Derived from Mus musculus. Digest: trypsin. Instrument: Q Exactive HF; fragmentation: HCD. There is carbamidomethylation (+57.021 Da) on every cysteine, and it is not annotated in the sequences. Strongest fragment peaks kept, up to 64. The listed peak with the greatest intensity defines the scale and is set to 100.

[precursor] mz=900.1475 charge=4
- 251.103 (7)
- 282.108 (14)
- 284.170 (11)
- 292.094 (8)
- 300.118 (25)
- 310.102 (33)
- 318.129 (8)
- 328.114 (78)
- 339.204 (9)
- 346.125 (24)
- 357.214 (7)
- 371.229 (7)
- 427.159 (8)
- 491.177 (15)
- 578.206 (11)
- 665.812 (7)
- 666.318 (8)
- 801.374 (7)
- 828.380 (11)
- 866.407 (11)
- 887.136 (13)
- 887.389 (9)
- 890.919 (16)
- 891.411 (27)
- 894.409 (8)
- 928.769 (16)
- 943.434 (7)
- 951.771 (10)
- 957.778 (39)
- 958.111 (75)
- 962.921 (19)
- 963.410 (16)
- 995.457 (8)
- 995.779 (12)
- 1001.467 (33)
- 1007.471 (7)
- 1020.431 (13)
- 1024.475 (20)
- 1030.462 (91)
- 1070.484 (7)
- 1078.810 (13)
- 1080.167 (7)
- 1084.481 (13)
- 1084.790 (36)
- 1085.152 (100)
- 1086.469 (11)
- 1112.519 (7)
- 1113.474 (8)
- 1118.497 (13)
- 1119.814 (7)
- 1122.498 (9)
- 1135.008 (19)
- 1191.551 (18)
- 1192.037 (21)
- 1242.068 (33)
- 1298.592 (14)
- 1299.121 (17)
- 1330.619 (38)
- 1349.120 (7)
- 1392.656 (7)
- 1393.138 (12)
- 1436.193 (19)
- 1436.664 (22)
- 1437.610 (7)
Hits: {"(+42.01)-DSTYSMSSTLTLTKDEYERHNSYTCEATHK": "65%", "another sequence or form": "35%"}
Measured neutral mass: 3596.561 Da
Annotation: 251.103 [internal YS]; 284.170 [y2]; 318.129 [a3]; 328.114 [b3-H2O]; 346.125 [b3]; 491.177 [b4-H2O]; 578.206 [b5-H2O]; 828.380 [y20(3+)]; 928.769 [y23(3+)]; 951.771 [b24(3+)]; 957.778 [y24(3+)]; 958.111 [y24(3+)+i]; 962.921 [y15(2+)]; 1001.467 [y25(3+)]; 1020.431 [y16(2+)]; 1030.462 [y26(3+)]; 1084.481 [y17(2+)]; 1118.497 [y28(3+)]; 1135.008 [y18(2+)]; 1191.551 [y19(2+)]; 1242.068 [y20(2+)]; 1298.592 [y21(2+)]; 1349.120 [y22(2+)]; 1392.656 [y23(2+)]